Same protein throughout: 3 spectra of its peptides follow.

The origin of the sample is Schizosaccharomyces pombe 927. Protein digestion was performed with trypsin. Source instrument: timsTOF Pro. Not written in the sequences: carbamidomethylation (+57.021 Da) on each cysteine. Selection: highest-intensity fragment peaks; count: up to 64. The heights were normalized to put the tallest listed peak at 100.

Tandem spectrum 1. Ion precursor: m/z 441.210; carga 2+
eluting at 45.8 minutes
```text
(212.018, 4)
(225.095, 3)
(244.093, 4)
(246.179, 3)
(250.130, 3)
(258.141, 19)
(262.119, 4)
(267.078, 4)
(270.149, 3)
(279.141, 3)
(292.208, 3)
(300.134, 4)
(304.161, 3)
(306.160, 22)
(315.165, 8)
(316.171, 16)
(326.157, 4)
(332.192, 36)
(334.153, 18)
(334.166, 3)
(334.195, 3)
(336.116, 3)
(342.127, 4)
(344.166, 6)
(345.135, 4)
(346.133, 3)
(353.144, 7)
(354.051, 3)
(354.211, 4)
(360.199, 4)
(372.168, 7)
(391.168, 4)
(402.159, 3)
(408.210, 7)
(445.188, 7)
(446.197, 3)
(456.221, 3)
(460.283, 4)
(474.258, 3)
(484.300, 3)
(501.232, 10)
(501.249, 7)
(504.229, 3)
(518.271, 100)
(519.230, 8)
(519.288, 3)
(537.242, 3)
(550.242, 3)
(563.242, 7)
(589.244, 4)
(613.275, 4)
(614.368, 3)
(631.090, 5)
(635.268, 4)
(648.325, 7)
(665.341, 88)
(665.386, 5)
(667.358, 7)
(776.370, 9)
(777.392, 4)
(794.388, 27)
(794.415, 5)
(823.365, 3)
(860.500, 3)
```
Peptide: SEFWGQK
Conf.: almost certain
Labelled peaks: y2-NH3 (258.141), FW-CO internal (306.160), y3-NH3 (315.165), y3 (332.192), FW internal (334.153), b3-H2O (346.133), WGQ internal (372.168), y4-NH3 (501.249), y4 (518.271), b5-H2O (589.244), y5-NH3 (648.325), y5 (665.341), y6-H2O (776.370), y6 (794.388)

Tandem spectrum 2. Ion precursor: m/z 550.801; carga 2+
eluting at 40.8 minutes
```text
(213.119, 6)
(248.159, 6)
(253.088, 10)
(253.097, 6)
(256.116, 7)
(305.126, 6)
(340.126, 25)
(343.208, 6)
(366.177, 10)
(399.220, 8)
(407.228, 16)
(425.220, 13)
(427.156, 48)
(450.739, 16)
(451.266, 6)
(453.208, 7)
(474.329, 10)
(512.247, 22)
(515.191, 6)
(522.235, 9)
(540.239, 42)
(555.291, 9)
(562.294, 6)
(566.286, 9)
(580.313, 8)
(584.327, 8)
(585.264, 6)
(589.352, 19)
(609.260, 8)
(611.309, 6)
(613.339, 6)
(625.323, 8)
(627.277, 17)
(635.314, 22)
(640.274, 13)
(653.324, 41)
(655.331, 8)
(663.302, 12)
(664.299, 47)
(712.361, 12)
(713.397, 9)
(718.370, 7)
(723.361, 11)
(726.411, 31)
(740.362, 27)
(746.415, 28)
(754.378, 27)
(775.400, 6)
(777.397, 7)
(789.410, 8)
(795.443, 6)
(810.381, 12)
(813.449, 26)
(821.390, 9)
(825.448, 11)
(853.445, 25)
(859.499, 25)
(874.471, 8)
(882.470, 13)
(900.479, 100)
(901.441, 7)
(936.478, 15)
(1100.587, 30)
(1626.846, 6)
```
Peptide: SISSHDLLTK
Conf.: almost certain
Labelled peaks: y2 (248.159), SHD internal (340.126), HDL internal (366.177), y7++ (407.228), SSHD internal (427.156), y8++ (450.739), SHDL internal (453.208), y4 (474.329), b5 (512.247), y5 (589.352), b6-H2O (609.260), b6 (627.277), a7 (712.361), y6 (726.411), b7 (740.362), y7-H2O (795.443), y7 (813.449), a8 (825.448), b8 (853.445), y8-H2O (882.470), y8 (900.479), b9-H2O (936.478)

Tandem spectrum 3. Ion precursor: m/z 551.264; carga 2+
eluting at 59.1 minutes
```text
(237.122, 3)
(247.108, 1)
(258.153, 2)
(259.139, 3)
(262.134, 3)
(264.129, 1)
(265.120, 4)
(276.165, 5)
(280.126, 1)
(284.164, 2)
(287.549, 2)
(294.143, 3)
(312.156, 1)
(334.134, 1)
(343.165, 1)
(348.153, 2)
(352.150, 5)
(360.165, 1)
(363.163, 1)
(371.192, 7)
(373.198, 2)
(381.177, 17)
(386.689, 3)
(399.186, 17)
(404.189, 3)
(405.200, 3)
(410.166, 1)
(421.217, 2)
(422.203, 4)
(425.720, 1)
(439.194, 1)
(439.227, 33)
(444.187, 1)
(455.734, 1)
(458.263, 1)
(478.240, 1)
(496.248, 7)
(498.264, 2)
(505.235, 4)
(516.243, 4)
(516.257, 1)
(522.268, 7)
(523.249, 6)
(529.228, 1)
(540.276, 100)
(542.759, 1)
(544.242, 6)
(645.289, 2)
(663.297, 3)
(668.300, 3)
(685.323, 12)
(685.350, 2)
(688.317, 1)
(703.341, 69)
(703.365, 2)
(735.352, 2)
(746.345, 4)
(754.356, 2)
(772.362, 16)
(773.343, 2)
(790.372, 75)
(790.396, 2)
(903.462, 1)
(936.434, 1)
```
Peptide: [Gln->pyro-Glu]-QSLSYTYTR
Conf.: almost certain
Labelled peaks: YT-CO internal (237.122), YT-H2O internal (247.108), y2-H2O (258.153), y2-NH3 (259.139), YT internal (265.120), y2 (276.165), a3 (284.164), b3-H2O (294.143), b3 (312.156), y5-H2O++ (343.165), SYT internal (352.150), a4 (371.192), b4-H2O (381.177), y6-H2O++ (386.689), b4 (399.186), y3-H2O (421.217), y3-NH3 (422.203), y3 (439.227), y4-H2O (522.268), y4-NH3 (523.249), YTYT internal (529.228), y4 (540.276), b5-H2O (544.242), b6-H2O (645.289), b6 (663.297), y5-H2O (685.323), y5 (703.341), y6-H2O (772.362), y6-NH3 (773.343), y6 (790.372), y7 (903.462)

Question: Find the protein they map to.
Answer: SAM50-like protein SPAC17C9.06 (SPAC17C9.06, Q10478).

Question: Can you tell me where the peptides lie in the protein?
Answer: SISSHDLLTK (207-216), QSLSYTYTR (264-272), SEFWGQK (308-314).

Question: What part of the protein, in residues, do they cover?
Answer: Out of 475 residues, 26; that is 5%.